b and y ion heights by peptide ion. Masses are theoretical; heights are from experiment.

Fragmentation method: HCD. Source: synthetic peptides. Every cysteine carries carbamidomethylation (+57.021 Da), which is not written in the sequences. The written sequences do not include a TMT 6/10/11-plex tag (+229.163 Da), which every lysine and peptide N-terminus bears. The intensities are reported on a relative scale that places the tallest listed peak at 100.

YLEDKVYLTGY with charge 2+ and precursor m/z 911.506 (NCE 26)
182.081 | 1% <y1>
340.150 | 4% <y3>
393.234 | 11% <b1>
453.234 | 2% <y4>
506.318 | 6% <b2>
554.326 | 8% <b5^2+>
603.860 | 27% <b6^2+>
616.298 | 2% <y5>
635.360 | 7% <b3>
685.392 | 61% <b7^2+>
741.934 | 100% <b8^2+>
750.387 | 32% <b4>
792.458 | 81% <b9^2+>
820.969 | 39% <b10^2+>
1072.624 | 25% <y7>
1107.645 | 3% <b5>
1187.651 | 7% <y8>
1206.714 | 6% <b6>
1316.694 | 6% <y9>
1369.777 | 4% <b7>
1429.778 | 10% <y10>
1482.861 | 3% <b8>

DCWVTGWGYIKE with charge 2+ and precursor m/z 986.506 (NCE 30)
345.197 | 59% <b1>
505.228 | 42% <b2>
505.318 | 73% <y2>
618.402 | 31% <y3>
691.307 | 60% <b3>
781.466 | 16% <y4>
790.376 | 81% <b4>
838.487 | 68% <y5>
891.423 | 45% <b5>
912.979 | 100% <b11^2+>
948.445 | 33% <b6>
1024.567 | 24% <y6>
1081.588 | 49% <y7>
1134.524 | 26% <b7>
1182.636 | 65% <y8>
1191.545 | 16% <b8>
1281.704 | 22% <y9>
1354.609 | 15% <b9>
1627.814 | 13% <y11>

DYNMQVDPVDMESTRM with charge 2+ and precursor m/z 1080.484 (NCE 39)
306.159 | 7% <y2>
345.197 | 100% <b1>
407.207 | 6% <y3>
494.239 | 21% <y4>
508.260 | 23% <b2>
622.303 | 55% <b3>
623.282 | 37% <y5>
753.344 | 21% <b4>
754.322 | 52% <y6>
869.349 | 3% <y7>
881.402 | 24% <b5>
980.471 | 7% <b6>
1065.470 | 57% <y9>
1095.498 | 20% <b7>
1180.497 | 2% <y10>
1279.566 | 1% <y11>
1406.646 | 2% <b10>
1407.624 | 2% <y12>

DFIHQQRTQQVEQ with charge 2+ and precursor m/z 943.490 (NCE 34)
147.076 | 14% <y1>
276.119 | 4% <y2>
345.197 | 100% <b1>
492.266 | 78% <b2>
499.766 | 7% <b6^2+>
577.817 | 9% <b7^2+>
605.350 | 50% <b3>
628.341 | 10% <b8^2+>
692.370 | 37% <b9^2+>
742.409 | 62% <b4>
756.399 | 69% <b10^2+>
805.934 | 31% <b11^2+>
870.467 | 66% <b5>
888.453 | 11% <y7>
998.526 | 10% <b6>
1016.512 | 16% <y8>
1144.571 | 24% <y9>
1154.627 | 4% <b7>
1281.629 | 45% <y10>
1383.733 | 4% <b9>
1394.714 | 13% <y11>
1541.782 | 22% <y12>

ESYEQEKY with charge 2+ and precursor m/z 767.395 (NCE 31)
359.213 | 73% <b1>
446.245 | 42% <b2>
539.339 | 85% <y2>
609.308 | 32% <b3>
668.382 | 39% <y3>
676.859 | 100% <b7^2+>
738.351 | 72% <b4>
796.440 | 67% <y4>
866.409 | 46% <b5>
925.483 | 42% <y5>
995.452 | 71% <b6>
1088.546 | 32% <y6>
1175.578 | 78% <y7>

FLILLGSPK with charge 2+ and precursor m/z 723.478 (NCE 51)
377.239 | 100% <b1>
473.328 | 27% <y2>
490.323 | 61% <b2>
560.361 | 3% <y3>
603.407 | 22% <b3>
617.382 | 4% <y4>
716.491 | 6% <b4>
730.466 | 2% <y5>

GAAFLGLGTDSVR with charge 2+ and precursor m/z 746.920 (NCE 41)
175.119 | 66% <y1>
274.187 | 9% <y2>
287.192 | 27% <b1>
358.229 | 37% <b2>
361.219 | 100% <y3>
429.266 | 54% <b3>
476.246 | 6% <y4>
576.334 | 69% <b4>
634.315 | 7% <y6>
689.418 | 31% <b5>
746.440 | 68% <b6>
804.421 | 19% <y8>
859.524 | 17% <b7>
916.545 | 9% <b8>
917.505 | 11% <y9>
1064.573 | 10% <y10>
1132.620 | 11% <b10>
1135.611 | 10% <y11>
1206.648 | 5% <y12>
1219.652 | 4% <b11>

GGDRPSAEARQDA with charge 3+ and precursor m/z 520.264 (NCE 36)
205.082 | 12% <y2>
287.192 | 4% <b1>
308.174 | 100% <b4^2+>
333.140 | 4% <y3>
344.213 | 8% <b2>
356.701 | 2% <b5^2+>
400.217 | 10% <b6^2+>
435.735 | 10% <b7^2+>
459.240 | 52% <b3>
472.725 | 16% <y9^2+>
489.242 | 10% <y4>
500.256 | 74% <b8^2+>
535.775 | 34% <b9^2+>
550.776 | 44% <y10^2+>
560.279 | 38% <y5>
613.826 | 14% <b10^2+>
689.321 | 20% <y6>
760.358 | 18% <y7>
847.390 | 14% <y8>
944.443 | 34% <y9>

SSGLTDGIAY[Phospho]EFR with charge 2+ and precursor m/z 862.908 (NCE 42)
175.119 | 92% <y1>
317.202 | 45% <b1>
322.187 | 100% <y2>
404.234 | 29% <b2>
451.230 | 13% <y3>
461.256 | 51% <b3>
574.340 | 41% <b4>
675.387 | 16% <b5>
694.260 | 8% <y4>
765.297 | 13% <y5>
790.414 | 66% <b6>
847.436 | 80% <b7>
878.381 | 5% <y6>
935.402 | 96% <y7>
960.520 | 22% <b8>
1031.557 | 16% <b9>
1050.429 | 7% <y8>
1151.477 | 6% <y9>
1264.561 | 2% <y10>
1321.582 | 4% <y11>
1408.614 | 3% <y12>

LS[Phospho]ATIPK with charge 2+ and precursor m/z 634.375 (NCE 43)
343.254 | 15% <b1>
376.276 | 12% <y1>
473.328 | 100% <y2>
586.413 | 6% <y3>
687.460 | 6% <y4>
758.497 | 3% <y5>

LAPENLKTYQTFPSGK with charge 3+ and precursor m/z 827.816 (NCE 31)
343.254 | 53% <b1>
376.276 | 7% <y1>
414.291 | 67% <b2>
433.297 | 13% <y2>
520.329 | 7% <y3>
612.889 | 20% <b7^2+>
617.382 | 100% <y4>
640.387 | 7% <b4>
663.413 | 20% <b8^2+>
744.945 | 20% <b9^2+>
764.450 | 27% <y5>
807.966 | 7% <y10^2+>
808.974 | 27% <b10^2+>
859.498 | 27% <b11^2+>
865.498 | 20% <y6>
933.032 | 27% <b12^2+>
993.557 | 7% <y7>
1034.578 | 33% <y14^2+>
1070.096 | 20% <y15^2+>
1156.620 | 7% <y8>

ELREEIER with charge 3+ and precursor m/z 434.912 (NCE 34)
175.119 | 100% <y1>
304.162 | 26% <y2>
314.703 | 19% <b3^2+>
359.213 | 75% <b1>
379.224 | 15% <b4^2+>
416.220 | 6% <y6^2+>
417.246 | 45% <y3>
443.745 | 74% <b5^2+>
472.297 | 30% <b2>
472.762 | 70% <y7^2+>
500.287 | 19% <b6^2+>
546.288 | 27% <y4>
564.809 | 30% <b7^2+>
675.331 | 36% <y5>
886.483 | 3% <b5>

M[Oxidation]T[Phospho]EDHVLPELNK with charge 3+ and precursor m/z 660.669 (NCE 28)
376.276 | 9% <y1>
415.253 | 59% <y5^2+>
470.178 | 92% <b5^2+>
471.795 | 18% <y6^2+>
490.319 | 19% <y2>
519.712 | 80% <b6^2+>
558.220 | 2% <b2>
576.254 | 49% <b7^2+>
589.858 | 2% <y8^2+>
603.403 | 20% <y3>
624.780 | 1% <b8^2+>
647.372 | 1% <y9^2+>
687.262 | 1% <b3>
689.302 | 6% <b9^2+>
711.893 | 2% <y10^2+>
732.445 | 8% <y4>
745.844 | 1% <b10^2+>
802.289 | 5% <b4>
829.498 | 100% <y5>
939.348 | 6% <b5>
942.582 | 15% <y6>
1038.417 | 4% <b6>
1041.651 | 2% <y7>
1151.500 | 7% <b7>